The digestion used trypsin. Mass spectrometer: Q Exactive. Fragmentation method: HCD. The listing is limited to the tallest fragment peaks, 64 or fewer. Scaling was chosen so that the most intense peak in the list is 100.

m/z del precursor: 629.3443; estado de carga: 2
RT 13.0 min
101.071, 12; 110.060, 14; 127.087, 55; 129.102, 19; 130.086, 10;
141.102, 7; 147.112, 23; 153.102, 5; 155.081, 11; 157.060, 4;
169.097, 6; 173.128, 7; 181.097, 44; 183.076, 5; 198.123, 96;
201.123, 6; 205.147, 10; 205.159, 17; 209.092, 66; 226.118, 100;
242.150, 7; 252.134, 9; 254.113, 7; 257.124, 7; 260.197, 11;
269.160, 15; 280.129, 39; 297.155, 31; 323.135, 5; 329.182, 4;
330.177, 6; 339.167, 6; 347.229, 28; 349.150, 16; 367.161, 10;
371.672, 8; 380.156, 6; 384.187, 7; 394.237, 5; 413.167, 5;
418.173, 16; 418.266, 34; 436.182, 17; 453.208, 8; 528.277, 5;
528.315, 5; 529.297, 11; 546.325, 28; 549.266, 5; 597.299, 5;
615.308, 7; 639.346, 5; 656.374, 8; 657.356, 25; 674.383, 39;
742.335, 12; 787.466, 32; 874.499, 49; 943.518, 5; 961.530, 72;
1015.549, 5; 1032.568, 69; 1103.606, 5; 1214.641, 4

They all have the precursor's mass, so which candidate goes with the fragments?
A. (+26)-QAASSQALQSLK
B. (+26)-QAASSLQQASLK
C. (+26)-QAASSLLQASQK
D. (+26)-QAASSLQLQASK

B, (+26)-QAASSLQQASLK.

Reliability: strong
Ion assignments: imm. Q 101.071, a1+ 127.087, y1-H2O+ 129.102, y1-NH3+ 130.086, y1+ 147.112, b1+ 155.081, internal SL-CO 173.128, a2+ 198.123, internal SL 201.123, b2-NH3+ 209.092, b2+ 226.118, internal LQ 242.150, internal QQ 257.124, y2+ 260.197, a3+ 269.160, b3-NH3+ 280.129, b3+ 297.155, y6-NH3++ 329.182, y3+ 347.229, b4-NH3+ 367.161, b4+ 384.187, y7++ 394.237, y4+ 418.266, b5-H2O+ 453.208, y5-H2O+ 528.315, y5-NH3+ 529.297, y5+ 546.325, y6-H2O+ 656.374, y6-NH3+ 657.356, y6+ 674.383, y7+ 787.466, y8+ 874.499, y9-H2O+ 943.518, y9+ 961.530, y10-NH3+ 1015.549, y10+ 1032.568, y11+ 1103.606